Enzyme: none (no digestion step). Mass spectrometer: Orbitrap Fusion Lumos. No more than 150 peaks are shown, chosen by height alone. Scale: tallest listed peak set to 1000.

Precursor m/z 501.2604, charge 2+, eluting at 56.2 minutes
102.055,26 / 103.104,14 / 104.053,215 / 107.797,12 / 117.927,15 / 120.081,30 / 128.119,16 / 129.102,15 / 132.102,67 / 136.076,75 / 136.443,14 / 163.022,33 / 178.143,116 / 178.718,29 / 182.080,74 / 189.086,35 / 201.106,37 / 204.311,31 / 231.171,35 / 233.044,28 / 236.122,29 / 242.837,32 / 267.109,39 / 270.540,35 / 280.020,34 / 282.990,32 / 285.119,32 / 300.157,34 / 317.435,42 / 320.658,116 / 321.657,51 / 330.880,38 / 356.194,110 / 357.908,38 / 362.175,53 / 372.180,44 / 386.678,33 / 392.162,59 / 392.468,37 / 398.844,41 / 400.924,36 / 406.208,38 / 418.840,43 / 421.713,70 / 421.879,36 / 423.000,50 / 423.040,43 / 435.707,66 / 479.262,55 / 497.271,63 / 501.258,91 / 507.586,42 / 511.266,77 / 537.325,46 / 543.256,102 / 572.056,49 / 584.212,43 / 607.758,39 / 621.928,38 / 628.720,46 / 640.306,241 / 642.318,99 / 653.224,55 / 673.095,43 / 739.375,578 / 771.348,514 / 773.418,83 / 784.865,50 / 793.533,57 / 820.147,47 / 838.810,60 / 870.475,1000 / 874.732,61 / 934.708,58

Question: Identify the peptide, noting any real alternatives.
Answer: MPYLHEVL
ID confidence: confident, 99%

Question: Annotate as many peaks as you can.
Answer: 102.055 [E immonium]; 104.053 [M immonium]; 132.102 [y1]; 136.076 [Y immonium]; 201.106 [a2]; 231.171 [y2]; 267.109 [internal HE]; 321.657 [b5^2+]; 392.162 [b3]; 435.707 [b7^2+]; 479.262 [y4-H2O]; 497.271 [y4]; 501.258 [prec^2+]; 511.266 [internal PYLH]; 543.256 [internal YLHE]; 640.306 [internal PYLHE]; 739.375 [internal PYLHEV]; 771.348 [b6]; 773.418 [y6]; 870.475 [y7]